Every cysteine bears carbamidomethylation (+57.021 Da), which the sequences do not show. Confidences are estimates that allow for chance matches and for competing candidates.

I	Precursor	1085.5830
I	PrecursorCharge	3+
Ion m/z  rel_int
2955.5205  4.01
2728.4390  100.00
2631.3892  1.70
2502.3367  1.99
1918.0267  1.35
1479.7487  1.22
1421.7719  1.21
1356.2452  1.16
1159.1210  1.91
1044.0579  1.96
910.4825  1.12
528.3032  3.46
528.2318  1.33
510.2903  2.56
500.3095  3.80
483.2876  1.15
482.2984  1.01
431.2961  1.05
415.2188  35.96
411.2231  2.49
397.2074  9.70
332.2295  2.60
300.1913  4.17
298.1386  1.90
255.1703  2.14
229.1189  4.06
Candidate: SVLDIPESVDLAVVAAPSRFTPAVMEEVGKK - 0.60
Measured neutral mass: 3253.727 Da
Peak annotations: 415.22 b4, 397.21 b4-H2O, 300.19 b3, 2955.52 y28, 500.31 a5, 528.30 b5, 332.23 y3, 510.29 b5-H2O, 1044.06 y20++, 528.23 internal PESVD, 431.30 y4

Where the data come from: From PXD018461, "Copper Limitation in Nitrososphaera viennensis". The sample analysed here came from Nitrososphaera viennensis EN76. Sample details: strain: EN76; material: cells; treatment: copper limitation (TETA chelator); time: 13 days; extract: TRIzol protein extract. Cleaved with trypsin. Instrument used: Q Exactive Plus. The software merged each recognised isotope cluster into one peak at charge 1.